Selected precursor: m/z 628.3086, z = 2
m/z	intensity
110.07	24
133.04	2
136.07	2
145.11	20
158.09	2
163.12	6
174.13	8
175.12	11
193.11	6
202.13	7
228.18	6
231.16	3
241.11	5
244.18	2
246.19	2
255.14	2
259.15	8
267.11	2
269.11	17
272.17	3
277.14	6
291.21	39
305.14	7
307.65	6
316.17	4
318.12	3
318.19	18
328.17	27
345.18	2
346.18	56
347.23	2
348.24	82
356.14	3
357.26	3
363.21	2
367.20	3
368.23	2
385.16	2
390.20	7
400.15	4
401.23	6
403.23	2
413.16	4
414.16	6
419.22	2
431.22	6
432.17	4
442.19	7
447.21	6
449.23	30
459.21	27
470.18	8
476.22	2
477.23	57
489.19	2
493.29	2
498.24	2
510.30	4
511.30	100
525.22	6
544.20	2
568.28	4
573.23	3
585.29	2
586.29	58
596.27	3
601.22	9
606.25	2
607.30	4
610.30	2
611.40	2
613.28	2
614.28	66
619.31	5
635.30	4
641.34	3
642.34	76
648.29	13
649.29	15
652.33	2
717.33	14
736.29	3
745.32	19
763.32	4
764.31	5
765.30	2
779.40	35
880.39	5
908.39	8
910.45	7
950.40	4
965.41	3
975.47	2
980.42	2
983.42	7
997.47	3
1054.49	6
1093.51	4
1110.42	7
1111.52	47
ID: [iTRAQ4plex]-GGSMHMYGK[iTRAQ4plex] (0.99)
Formula: C48[13C]6H86N14[15N]2O14S2 | Calculated monoisotopic mass: 1254.6093 Da | Error: -5.3 ppm | Cleavages seen: 8 of 8 | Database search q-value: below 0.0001 | Source protein: Pyruvate dehydrogenase E1 component subunit alpha, testis-specific form, mitochondrial (Pdha2, P35487) | Protein positions: 151-159 | Organism: Mus musculus | Neutral mass: 1254.603 Da | Order taken from the database: none
Fragment annotation: 110.07: Imm-H | 136.07: Imm-Y | 145.11: intact tag | 174.13: a1 | 202.13: b1 | 231.16: a2 | 241.11: int(MH-CO) | 259.15: b2 | 269.11: int(MH) | 291.21: y1 | 307.65: b5^2+ | 318.19: a3 | 328.17: b3-H2O | 346.18: b3 | 348.24: y2 | 356.14: int(SMH) | 390.20: y5^2+ | 400.15: int(MHM) | 413.16: int(GSMH) | 432.17: int(HMY) | 447.21: y6-NH3^2+ | 449.23: a4 | 459.21: b4-H2O | 477.23: b4 | 489.19: int(HMYG) | 493.29: y3-H2O | 511.30: y3 | 586.29: a5 | 596.27: b5-H2O | 614.28: b5 | 619.31: p-H2O^2+ | 642.34: y4 | 717.33: a6 | 745.32: b6 | 779.40: y5 | 880.39: a7 | 908.39: b7 | 910.45: y6 | 965.41: b8 | 997.47: y7 | 1054.49: y8

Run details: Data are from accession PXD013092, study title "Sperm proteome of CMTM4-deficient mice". The sample was taken from Mus musculus. Sample conditions: material: sperm; itraq mix: Cmtm4 knockout and wild type. Proteins were subjected to digestion with trypsin. Measurements were performed with Q Exactive as the instrument.